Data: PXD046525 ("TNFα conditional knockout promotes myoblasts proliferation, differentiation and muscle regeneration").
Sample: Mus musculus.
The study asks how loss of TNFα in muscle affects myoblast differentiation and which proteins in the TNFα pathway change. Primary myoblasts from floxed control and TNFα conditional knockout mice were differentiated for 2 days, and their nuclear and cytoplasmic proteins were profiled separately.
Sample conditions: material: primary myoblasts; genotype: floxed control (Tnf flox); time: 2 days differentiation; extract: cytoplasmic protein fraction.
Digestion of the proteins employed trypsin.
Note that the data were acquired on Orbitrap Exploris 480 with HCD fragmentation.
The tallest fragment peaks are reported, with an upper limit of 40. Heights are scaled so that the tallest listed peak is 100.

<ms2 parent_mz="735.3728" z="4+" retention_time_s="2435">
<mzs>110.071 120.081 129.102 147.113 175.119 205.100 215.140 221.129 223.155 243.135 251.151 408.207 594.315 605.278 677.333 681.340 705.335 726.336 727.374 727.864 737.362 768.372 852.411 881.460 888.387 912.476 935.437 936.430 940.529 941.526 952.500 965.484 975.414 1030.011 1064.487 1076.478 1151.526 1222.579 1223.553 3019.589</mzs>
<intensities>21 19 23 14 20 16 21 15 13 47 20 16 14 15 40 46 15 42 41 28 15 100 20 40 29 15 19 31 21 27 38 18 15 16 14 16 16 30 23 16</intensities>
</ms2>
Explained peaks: y1 (147.113), y4 (408.207), y6 (594.315), y7 (681.340), y8 (768.372), y9 (881.460), y10 (952.500), y23 3+ (727.374), b2 (243.135), y1-H2O (129.102), y15-NH3 2+ (705.335), a2 (215.140)
ID: IEVQDSSGGTTALRPSASTQALSSSVSSSK, probable, 90%
Monoisotopic mass: 2937.4527 Da
Bonds covered: 9 of 29
Protein match: DNA damage-binding protein 1 (Ddb1, Q3U1J4)
Stretches of unproven order: I1-E2, V3-S7, G8-Q20, S25-V26